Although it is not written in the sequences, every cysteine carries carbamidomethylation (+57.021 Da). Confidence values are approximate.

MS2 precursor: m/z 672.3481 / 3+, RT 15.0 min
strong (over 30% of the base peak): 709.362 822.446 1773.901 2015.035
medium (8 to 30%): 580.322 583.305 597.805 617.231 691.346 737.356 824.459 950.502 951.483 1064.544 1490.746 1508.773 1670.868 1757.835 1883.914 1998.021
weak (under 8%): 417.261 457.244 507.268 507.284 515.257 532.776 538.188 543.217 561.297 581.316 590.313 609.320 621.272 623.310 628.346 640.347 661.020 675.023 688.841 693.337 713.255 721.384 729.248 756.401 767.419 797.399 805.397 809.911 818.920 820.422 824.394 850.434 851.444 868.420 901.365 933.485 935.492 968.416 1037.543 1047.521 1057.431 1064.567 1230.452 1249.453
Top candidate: LQHQTELTNQLEYNKR
Match confidence: 0.99
Theoretical neutral mass: 2014.0232 Da; Precursor mass error: -0.4 ppm; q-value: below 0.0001; Observed mass: 2014.022 Da; Stretches of unproven order: L1-Q2, T5-E6, N14-R16
Peak assignments: y3 (417.261) | b4 (507.268) | y8(2+) (532.776) | y4 (580.322) | y9(2+) (583.305) | b5-H2O (590.313) | y5-H2O (691.346) | y5 (709.362) | b6 (737.356) | y13-H2O(2+) (809.911) | y13(2+) (818.920) | y6 (822.446) | b7 (850.434) | b8-H2O (933.485) | y7 (950.502) | b8 (951.483) | b9-H2O (1047.521) | y8 (1064.544) | y12-H2O (1490.746) | y12 (1508.773) | y14 (1773.901) | y15-H2O (1883.914) | precursor (2015.035)

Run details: The analysed material came from Mus musculus. Conditions of this sample: material: bone marrow myeloma cells; treatment: immunoprecipitation with anti-YBX1 antibody; extract: YBX1 immunoprecipitate, in-gel trypsin digest. Protease used: trypsin. The fragmentation method was CID, and the measurements were made on Q Exactive HF.